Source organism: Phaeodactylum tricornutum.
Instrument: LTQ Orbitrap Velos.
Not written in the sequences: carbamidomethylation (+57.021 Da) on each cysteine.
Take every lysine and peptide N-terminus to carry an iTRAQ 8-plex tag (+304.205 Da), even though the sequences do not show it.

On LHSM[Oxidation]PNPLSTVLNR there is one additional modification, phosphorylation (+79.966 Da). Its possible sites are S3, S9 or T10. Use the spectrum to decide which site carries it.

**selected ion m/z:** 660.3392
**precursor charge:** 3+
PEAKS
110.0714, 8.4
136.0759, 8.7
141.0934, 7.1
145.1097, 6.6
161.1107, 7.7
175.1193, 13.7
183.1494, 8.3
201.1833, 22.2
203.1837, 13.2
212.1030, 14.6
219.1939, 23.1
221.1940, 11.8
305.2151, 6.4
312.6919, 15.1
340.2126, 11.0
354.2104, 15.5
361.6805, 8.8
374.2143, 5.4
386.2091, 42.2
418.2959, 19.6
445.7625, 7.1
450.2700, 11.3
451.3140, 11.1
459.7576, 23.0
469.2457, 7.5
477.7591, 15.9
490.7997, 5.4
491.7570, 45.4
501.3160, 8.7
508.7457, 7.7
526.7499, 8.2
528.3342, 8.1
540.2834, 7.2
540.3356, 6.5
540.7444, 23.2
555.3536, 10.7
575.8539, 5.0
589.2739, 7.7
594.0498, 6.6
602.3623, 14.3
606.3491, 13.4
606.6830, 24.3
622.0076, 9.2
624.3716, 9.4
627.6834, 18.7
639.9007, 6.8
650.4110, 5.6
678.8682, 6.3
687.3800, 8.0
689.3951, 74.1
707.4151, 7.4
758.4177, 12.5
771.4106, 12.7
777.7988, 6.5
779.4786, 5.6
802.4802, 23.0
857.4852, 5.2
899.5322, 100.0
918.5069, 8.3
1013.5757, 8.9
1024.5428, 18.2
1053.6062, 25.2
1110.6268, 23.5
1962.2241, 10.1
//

Compatible with y6 at 689.3951, y8 at 899.5322 and y10 at 1110.6268: S3. Not compatible: S9. It is S3, and not T10, that fits y6 at 689.3951, y8 at 899.5322 and y10 at 1110.6268. S3 bears the modification, and the peptide is LHS[Phospho]M[Oxidation]PNPLSTVLNR.

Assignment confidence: secure, 99%
Matched peaks: imm H (110.0714), y1 (175.1193), internal PN (212.1030), cleaved tag (305.2151), b3-H3PO4 2+ (312.6919), b3 2+ (361.6805), b4-H3PO4 2+ (386.2091), b1 (418.2959), y8 2+ (450.2700), b6-H3PO4 2+ (491.7570), y4 (501.3160), b7-H3PO4 2+ (540.2834), b6 2+ (540.7444), b2 (555.3536), b7 2+ (589.2739), y5 (602.3623), b3-H3PO4 (624.3716), precursor-H3PO4 3+ (627.6834), y6 (689.3951), b4-H3PO4 (771.4106), y7 (802.4802), y8 (899.5322), y9 (1013.5757), y10 (1110.6268)